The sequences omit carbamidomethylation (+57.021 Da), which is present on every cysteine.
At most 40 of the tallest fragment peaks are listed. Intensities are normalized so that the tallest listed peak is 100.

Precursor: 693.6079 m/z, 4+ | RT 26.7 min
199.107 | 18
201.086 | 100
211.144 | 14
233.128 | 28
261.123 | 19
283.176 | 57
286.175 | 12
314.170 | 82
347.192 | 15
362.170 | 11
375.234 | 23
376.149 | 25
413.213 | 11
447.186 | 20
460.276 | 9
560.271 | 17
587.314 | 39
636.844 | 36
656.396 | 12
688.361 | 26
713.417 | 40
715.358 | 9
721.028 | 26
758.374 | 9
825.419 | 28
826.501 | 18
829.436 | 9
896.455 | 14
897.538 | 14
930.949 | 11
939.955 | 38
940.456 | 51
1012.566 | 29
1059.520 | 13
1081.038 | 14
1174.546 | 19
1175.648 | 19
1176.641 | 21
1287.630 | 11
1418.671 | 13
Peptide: AEIVPTPGKPYTVMIDYAHTPDSLR
Probability: 0.99
Close rivals: n/a
Modifications: none; Mass error: +0.9 ppm; Matched intensity: 68%; Backbone bonds with an ion: 13 of 24; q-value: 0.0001; From protein: UDP-N-acetylmuramoyl-L-alanyl-D-glutamate--2,6-diaminopimelate ligase (murE, L7VS35); Protein positions: 330-354; Protein's organism: Thermoclostridium stercorarium; Order not fixed by the main ion series: A1-E2, V4-T6, P7-K9, P10-V13, P21-D22, S23-R25
Assignments:
int(PT): 199.107
b2+: 201.086
int(PY-CO): 233.128
int(PY): 261.123
int(PGK): 283.176
a3+: 286.175
b3+: 314.170
int(PYT): 362.170
y3+: 375.234
y7++: 413.213
y5+: 587.314
y6+: 688.361
y19+++: 721.028
y7+: 825.419
y8+: 896.455
y16-H2O++: 930.949
y16++: 939.955
y16++ iso1: 940.456
y9+: 1059.520
y19++: 1081.038
y10+: 1174.546
y11+: 1287.630
y12+: 1418.671

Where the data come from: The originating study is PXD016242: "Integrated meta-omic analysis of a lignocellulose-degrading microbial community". The sample: organism: SEM1b microbial consortium (Ruminiclostridium thermocellum, Coprothermobacter proteolyticus, Methanothermobacter thermautotrophicus and others); material: cells from culture; medium: spruce cellulose medium; time: 18 h. Proteins were proteolysed with trypsin. The instrument in this experiment was Q Exactive; ions were fragmented by HCD.